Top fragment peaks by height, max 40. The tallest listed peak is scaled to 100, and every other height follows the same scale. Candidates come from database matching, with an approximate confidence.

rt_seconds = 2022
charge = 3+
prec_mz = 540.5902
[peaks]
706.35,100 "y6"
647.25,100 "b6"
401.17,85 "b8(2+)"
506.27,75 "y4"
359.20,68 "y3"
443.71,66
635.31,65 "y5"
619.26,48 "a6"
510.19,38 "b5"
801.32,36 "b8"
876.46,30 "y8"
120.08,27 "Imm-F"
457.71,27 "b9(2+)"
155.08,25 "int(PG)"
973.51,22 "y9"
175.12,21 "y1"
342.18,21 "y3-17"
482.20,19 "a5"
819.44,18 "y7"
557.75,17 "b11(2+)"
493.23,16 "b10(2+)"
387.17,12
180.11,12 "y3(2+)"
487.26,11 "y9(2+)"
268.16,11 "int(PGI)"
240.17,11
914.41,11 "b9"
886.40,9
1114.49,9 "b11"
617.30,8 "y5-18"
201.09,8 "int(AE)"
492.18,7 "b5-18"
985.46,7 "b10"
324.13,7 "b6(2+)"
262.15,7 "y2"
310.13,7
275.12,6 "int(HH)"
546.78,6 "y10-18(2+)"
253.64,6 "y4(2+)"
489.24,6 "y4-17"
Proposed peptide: [-18.0106]-ESSSHHPGIAEFPSR
Probability: 75%
Observed mass: 1618.749 Da

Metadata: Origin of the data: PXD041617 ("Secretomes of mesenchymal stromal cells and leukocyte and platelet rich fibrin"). The origin of the sample is Homo sapiens. Sample conditions: material: L-PRF conditioned medium; extract: conditioned medium, 3 kDa ultrafiltration. Protease for the digest: trypsin. The instrument in this experiment was LTQ Orbitrap Elite; ions were fragmented by HCD.